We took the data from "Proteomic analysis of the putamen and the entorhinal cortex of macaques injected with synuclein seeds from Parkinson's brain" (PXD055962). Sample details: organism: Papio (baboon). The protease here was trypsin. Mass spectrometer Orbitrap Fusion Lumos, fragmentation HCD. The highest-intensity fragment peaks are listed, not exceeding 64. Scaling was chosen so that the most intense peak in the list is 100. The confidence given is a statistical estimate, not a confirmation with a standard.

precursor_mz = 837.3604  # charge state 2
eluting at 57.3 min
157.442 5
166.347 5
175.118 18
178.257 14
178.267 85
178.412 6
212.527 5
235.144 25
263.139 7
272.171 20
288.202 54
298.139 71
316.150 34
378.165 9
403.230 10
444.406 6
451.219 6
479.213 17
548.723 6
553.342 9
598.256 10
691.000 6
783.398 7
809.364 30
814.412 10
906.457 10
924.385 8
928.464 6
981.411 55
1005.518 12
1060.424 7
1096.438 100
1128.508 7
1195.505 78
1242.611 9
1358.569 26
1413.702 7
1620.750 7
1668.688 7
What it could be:
- DSLYVDGDC[+71.0371]TMDIR, 0.70
Neutral mass: 1672.706 Da
Fragment matches:
* 175.118 = y1+
* 235.144 = internal YV-CO
* 263.139 = internal YV
* 288.202 = y2+
* 298.139 = b3-H2O+
* 316.150 = b3+
* 378.165 = internal YVD
* 403.230 = y3+
* 451.219 = a4+
* 479.213 = b4+
* 548.723 = y9++
* 598.256 = y10++
* 809.364 = y6+
* 924.385 = y7+
* 981.411 = y8+
* 1096.438 = y9+
* 1195.505 = y10+
* 1358.569 = y11+